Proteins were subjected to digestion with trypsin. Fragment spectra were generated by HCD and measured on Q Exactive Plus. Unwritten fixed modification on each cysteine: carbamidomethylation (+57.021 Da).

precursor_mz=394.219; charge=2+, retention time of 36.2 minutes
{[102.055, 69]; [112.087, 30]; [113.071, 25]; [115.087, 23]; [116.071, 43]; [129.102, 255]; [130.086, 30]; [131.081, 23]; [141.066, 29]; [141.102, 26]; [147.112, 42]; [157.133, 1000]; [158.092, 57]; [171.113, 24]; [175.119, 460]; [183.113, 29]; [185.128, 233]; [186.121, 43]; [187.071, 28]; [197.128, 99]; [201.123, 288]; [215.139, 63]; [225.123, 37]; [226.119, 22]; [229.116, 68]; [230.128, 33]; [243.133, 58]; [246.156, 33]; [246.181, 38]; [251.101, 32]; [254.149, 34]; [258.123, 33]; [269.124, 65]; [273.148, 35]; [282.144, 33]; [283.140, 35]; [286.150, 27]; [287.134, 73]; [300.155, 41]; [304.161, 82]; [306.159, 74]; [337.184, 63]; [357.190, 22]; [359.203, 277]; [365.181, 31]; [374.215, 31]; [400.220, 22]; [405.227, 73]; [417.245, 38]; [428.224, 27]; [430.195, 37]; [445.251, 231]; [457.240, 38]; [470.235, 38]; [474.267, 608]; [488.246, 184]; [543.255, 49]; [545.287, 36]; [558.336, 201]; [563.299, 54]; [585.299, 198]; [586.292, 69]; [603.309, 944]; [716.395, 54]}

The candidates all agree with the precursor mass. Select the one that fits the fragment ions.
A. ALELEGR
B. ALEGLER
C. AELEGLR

Answer B: ALEGLER.

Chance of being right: 99%
Labelled peaks:
102.055	Imm-E
112.087	Imm-R-NH3
157.133	a2
158.092	y1-NH3
171.113	int(GL)
175.119	y1
185.128	b2
187.071	int(EG)
215.139	int(LE-CO)
225.123	int(LE-H2O)
243.133	int(LE)
282.144	int(LEG-H2O)
286.150	y2-H2O
287.134	y2-NH3
300.155	int(LEG)
304.161	y2
400.220	y3-NH3
417.245	y3
457.240	y4-NH3
474.267	y4
585.299	y5-H2O
603.309	y5
716.395	y6